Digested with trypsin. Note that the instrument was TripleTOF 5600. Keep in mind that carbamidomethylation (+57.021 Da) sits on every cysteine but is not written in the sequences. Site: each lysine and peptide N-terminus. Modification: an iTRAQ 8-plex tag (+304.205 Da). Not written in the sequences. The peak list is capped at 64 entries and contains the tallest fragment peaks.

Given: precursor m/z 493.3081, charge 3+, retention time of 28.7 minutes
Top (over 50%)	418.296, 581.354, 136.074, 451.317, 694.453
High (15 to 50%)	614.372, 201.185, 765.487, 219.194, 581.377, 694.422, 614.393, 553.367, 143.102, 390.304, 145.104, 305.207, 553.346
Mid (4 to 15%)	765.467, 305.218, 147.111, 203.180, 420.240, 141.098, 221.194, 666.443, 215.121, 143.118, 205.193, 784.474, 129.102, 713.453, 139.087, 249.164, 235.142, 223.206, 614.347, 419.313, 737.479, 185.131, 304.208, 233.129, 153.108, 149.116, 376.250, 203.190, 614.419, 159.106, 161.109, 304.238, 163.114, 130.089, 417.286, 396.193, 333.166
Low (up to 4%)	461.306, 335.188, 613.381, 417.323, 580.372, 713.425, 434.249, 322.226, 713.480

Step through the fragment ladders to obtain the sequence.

Neutral precursor mass: 1476.902 Da, from m/z 493.3081 at charge 3+.

y series | from C-terminus | start H2O + H+ (19.018):
y1 451.317: +432.299 = K(+304.21)
y2 614.372: +163.055 = Y
y3 713.453: +99.081 = V
y4 784.474: +71.021 = A
MH+ minus the last y ion: 693.44 = a gap, not read here

From the N-terminus, the b series, with one proton (1.007) as its origin:
b1 418.296: +417.289 = L/I with the terminal +304.21
b2 581.354: +163.058 = Y
b3 694.453: +113.099 = L/I
b4 765.487: +71.034 = A
Step from the final b ion to the whole peptide (MH+ - H2O): 694.41 = a gap, not read here

The peptide IYLAVYK is the match, with a theoretical mass of 1476.917 Da. The masses do not tell L from I, so that choice is not read from the ladders.

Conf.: confident, 99%
What each peak is:
451.317: y1
614.372: y2
713.453: y3
784.474: y4
418.296: b1
581.354: b2
694.453: b3
765.487: b4
390.304: a1
553.367: a2
666.443: a3
737.479: a4
185.131: internal LA
136.074: imm. Y